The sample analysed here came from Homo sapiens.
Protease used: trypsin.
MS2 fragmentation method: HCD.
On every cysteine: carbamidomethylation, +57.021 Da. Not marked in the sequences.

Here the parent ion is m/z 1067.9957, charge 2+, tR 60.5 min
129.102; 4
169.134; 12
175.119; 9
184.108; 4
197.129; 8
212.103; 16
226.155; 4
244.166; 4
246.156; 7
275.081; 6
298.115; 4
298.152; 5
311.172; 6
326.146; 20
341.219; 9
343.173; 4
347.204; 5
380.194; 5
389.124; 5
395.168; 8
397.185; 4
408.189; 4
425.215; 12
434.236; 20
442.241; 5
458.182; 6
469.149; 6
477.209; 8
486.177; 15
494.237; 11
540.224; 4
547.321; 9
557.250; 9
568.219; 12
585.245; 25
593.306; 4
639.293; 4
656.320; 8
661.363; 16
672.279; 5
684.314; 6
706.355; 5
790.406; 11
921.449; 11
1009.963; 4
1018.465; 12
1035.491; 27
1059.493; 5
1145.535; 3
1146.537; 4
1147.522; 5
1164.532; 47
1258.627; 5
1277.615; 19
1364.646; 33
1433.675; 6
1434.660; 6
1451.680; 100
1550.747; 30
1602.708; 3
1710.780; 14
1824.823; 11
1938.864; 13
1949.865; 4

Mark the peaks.
175.119 = y1 +R, 246.156 = y2 +A, 347.204 = y3 +T, 434.236 = y4 +S, 547.321 = y5 +I, 661.363 = y6 +N, 790.406 = y7 +E, 921.449 = y8 +M, 1035.491 = y9 +N, 1164.532 = y10 +E, 1277.615 = y11 +I, 1364.646 = y12 +S, 1451.680 = y13 +S, 1550.747 = y14 +V, 1710.780 = y15 +C, 1824.823 = y16 +N, 1938.864 = y17 +N, 1018.465 = y18²⁺ +P, 197.129 = b2 +VP, 311.172 = b3 +N, 425.215 = b4 +N, 585.245 = b5 +C, 684.314 = b6 +V, 1433.675 = y13-H2O, 1434.660 = y13-NH3, 408.189 = b4-NH3, 568.219 = b5-NH3, 169.134 = a2, 557.250 = a5, 656.320 = a6, 1059.493 = parent-NH3²⁺, 184.108 = internal PN-CO, 212.103 = internal PN, 275.081 = internal NC, 326.146 = internal PNN, 389.124 = internal NNC, 486.177 = internal PNNC, 672.279 = internal PNNCVS

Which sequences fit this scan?
VPNNCVSSIENMENISTAR [0.99]